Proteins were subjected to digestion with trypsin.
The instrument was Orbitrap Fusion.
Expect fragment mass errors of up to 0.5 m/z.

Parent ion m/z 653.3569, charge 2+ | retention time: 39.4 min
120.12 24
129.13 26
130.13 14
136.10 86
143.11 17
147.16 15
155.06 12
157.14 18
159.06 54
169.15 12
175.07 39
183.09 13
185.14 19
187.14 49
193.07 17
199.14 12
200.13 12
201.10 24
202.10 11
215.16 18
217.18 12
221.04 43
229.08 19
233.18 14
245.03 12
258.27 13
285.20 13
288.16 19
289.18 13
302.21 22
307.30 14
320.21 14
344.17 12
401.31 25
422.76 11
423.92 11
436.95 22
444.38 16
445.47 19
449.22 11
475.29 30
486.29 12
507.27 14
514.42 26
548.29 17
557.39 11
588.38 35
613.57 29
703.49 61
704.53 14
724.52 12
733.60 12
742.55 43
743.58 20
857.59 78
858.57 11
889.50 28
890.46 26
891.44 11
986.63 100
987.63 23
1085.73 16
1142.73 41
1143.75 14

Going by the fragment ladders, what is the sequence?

The 2+ precursor at m/z 653.3569 corresponds to a neutral mass of 1304.699 Da.

The y ions, taken from the C-terminus, build up from water plus a proton (19.018):
y1 175.07: +156.05 = R
y2 288.16: +113.09 = L/I
y3 401.31: +113.15 = L/I
y4 514.42: +113.11 = L/I
y5 613.57: +99.15 = V
y6 742.55: +128.98 = E
y7 857.59: +115.04 = D
y8 986.63: +129.04 = E
y9 1085.73: +99.10 = V
y10 1142.73: +57.00 = G
Step from the final y ion to the whole peptide (MH+): 162.98 = Y

b ions in order from the N-terminus, measured from a proton (1.007):
b2 221.04: +220.03 = a gap that could be G + Y
b3 320.21: +99.17 = V
b4 449.22: +129.01 = E

The matched peptide reads YGVEDEVIILR and has a calculated mass of 1304.698 Da. Note that the steps do not separate L from I.

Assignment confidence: 99%
Annotation: {"y1": 175.07, "y2": 288.16, "y3": 401.31, "y4": 514.42, "y5": 613.57, "y5 2+": 307.30, "y6": 742.55, "y7": 857.59, "y8": 986.63, "y9": 1085.73, "y10": 1142.73, "b2": 221.04, "b3": 320.21, "b4": 449.22, "y1-H2O": 157.14, "y6-H2O": 724.52, "b3-H2O": 302.21, "a2": 193.07, "y6 iso1": 743.58, "y7 iso1": 858.57, "y8 iso1": 987.63, "y10 iso1": 1143.75}